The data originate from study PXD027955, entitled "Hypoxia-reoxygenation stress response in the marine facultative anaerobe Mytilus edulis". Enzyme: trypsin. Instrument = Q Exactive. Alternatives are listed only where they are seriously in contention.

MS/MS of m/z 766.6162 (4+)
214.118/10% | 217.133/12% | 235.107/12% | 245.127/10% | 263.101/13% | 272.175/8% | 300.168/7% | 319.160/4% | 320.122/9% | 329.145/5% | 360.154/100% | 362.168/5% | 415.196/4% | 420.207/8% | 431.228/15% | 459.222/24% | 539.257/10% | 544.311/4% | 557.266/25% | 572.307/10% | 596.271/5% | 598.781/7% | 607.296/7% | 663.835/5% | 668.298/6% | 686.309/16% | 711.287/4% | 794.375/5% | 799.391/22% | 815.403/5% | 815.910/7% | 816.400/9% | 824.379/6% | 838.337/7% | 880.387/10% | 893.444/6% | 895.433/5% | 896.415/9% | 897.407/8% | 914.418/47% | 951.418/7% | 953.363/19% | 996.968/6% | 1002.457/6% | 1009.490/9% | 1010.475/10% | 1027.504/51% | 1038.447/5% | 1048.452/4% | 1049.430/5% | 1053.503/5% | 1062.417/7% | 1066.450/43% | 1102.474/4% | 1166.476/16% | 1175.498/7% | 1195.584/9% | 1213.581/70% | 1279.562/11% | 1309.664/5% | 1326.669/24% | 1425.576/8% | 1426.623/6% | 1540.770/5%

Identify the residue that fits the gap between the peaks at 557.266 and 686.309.
The interval measures 129.043 and matches glutamate (E), residue mass 129.043.

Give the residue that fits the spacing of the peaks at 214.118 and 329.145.
Here the gap is 115.027, a match for aspartate (D) with its residue mass of 115.027.

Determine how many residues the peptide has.
26 residues.

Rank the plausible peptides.
NVDANM[Oxidation]DKFDIPFDVIWLDIEHTDGK
Confidence: confident

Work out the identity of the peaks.
214.118,b2
217.133,PF-CO internal
235.107,FD-CO internal
245.127,PF internal
263.101,FD internal
272.175,IW-CO internal
300.168,IW internal
319.160,y3
329.145,b3
360.154,PFD internal
362.168,FDV internal
415.196,WLD internal
420.207,y4
459.222,PFDV internal
539.257,y5-H2O
557.266,y5
572.307,PFDVI internal
598.781,y10-NH3++
607.296,y10++
663.835,y11++
668.298,y6-H2O
686.309,y6
799.391,y7
896.415,y8-H2O
914.418,y8
1009.490,y9-H2O
1010.475,y9-NH3
1027.504,y9
1102.474,b10-CH4SO
1166.476,b10
1213.581,y10
1279.562,b11
1326.669,y11
1540.770,y13

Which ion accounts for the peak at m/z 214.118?
Identity of m/z 214.118: b2 - the first 2 residues (NV), charge 1+.

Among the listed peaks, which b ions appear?
b2, b3, b10 and b11.

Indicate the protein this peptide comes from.
Glucosidase II subunit alpha (MEDL_10364, A0A8S3QER1), residues 382 to 407.

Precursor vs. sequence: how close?
The mass error is +0.8 ppm, as the calculated m/z is 766.6156.